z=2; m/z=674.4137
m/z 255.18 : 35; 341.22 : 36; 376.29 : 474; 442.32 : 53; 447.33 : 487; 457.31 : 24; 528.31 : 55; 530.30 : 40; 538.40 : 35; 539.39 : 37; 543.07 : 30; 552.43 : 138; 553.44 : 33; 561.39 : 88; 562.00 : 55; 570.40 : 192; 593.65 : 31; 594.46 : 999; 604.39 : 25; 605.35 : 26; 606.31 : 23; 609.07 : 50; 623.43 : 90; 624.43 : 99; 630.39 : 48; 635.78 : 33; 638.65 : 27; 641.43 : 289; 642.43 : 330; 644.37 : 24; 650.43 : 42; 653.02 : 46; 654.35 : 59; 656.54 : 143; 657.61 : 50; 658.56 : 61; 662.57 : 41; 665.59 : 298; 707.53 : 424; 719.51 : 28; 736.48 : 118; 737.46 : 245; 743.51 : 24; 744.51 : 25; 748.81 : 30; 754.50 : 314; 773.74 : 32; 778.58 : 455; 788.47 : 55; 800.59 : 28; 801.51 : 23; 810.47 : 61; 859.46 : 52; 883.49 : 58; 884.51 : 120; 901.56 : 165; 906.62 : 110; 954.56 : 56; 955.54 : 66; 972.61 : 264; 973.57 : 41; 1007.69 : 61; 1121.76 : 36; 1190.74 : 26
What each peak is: 594.46 y3, 447.33 y2, 376.29 y1, 778.58 y5, 707.53 y4, 754.50 b7, 665.59 p-H2O++, 641.43 b6, 972.61 b9, 737.46 b7-NH3, 570.40 b5, 901.56 b8, 552.43 b5-H2O or y8-H2O++, 884.51 b8-NH3, 736.48 b7-H2O, 906.62 y6, 624.43 b6-NH3, 623.43 b6-H2O, 561.39 y8++, 955.54 b9-NH3, 1007.69 y7, 883.49 b8-H2O, 954.56 b9-H2O, 442.32 b4, 973.57 b9 M+1, 341.22 b3, 1121.76 y8
Hits:
1) LINTQAIFAK[TMT6plex]: high
Mods: a TMT 6/10/11-plex tag on K10; Elemental formula: C60[13C]4H107N14[15N]O16; Monoisotopic mass: 1346.8125 Da; Mass error: +0.3 ppm; Matched intensity: 76%; Backbone bonds with an ion: 8 of 9; From protein: Deoxyhypusine synthase (DHPS, P49366); Position in protein: 265-274; Observed mass: 1346.813 Da; Stretches of unproven order: none

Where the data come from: Species sampled: Homo sapiens. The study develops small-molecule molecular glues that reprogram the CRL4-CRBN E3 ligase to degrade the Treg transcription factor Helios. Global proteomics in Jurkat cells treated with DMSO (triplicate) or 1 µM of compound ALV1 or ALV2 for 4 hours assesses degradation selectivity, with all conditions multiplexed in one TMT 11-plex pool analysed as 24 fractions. Sample details: run type: fraction series; strain: Jurkat; material: cells; health: T-cell acute lymphoblastic leukemia cell line; time: 4 hours; tmt channels: vehicle (DMSO) x3, ALV1 1 µM, ALV2 1 µM; fraction: 24. Peptides were generated by digestion with trypsin. The spectra come from Orbitrap Fusion Lumos, and fragmentation was by CID. Fragment tolerance: 0.5 m/z.